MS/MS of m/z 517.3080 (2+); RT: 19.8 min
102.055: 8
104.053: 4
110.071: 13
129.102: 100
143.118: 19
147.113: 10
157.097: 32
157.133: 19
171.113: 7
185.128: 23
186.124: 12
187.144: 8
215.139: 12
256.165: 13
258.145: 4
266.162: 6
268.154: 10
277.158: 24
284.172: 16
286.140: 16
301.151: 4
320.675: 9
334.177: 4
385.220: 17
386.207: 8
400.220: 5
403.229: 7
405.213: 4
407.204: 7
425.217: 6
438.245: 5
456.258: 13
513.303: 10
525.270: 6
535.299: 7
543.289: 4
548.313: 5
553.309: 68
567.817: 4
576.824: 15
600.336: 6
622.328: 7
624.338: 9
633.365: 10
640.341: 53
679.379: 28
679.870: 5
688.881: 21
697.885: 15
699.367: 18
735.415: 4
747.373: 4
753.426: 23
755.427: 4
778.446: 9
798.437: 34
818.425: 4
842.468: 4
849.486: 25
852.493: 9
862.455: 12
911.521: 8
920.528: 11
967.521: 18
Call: LAAVYIQQK [0.99]
Modified residues: none; Formula: C48H80N12O13; Precursor error: +4.5 ppm; Bonds covered: 6 of 8; From protein: Pyruvate dehydrogenase E1 component subunit alpha (pdhA, F0REB7); Location: 26-34; Residues the ladder does not order: Y5-I6
Peaks accounted for: 129.102 y1-H2O | 147.113 y1 | 157.133 a2 | 185.128 b2 | 256.165 b3 | 258.145 y2-NH3 | 386.207 y3-NH3 | 403.229 y3 | 679.379 y5 | 778.446 y6 | 849.486 y7 | 920.528 y8
Probably co-isolated: GVEIGKDVLSPATHK/3 at m/z 517.62, with 157.097 b2 | 284.172 y2 | 286.140 b3 | 385.220 y3 | 456.258 y4 | 553.309 y5 | 640.341 y6 | 699.367 b7 | 753.426 y7 | 798.437 b8 | 852.493 y8 | 911.521 b9 | 967.521 y9

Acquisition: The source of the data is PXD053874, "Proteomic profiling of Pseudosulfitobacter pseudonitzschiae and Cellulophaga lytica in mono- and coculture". The study covers Cellulophaga lytica and Pseudosulfitobacter pseudonitzschiae. Experimental condition: material: cells from agar colonies; medium: RMAR agar (1.2% agar). Digestion enzyme: trypsin. Instrument: Orbitrap Exploris 480, HCD.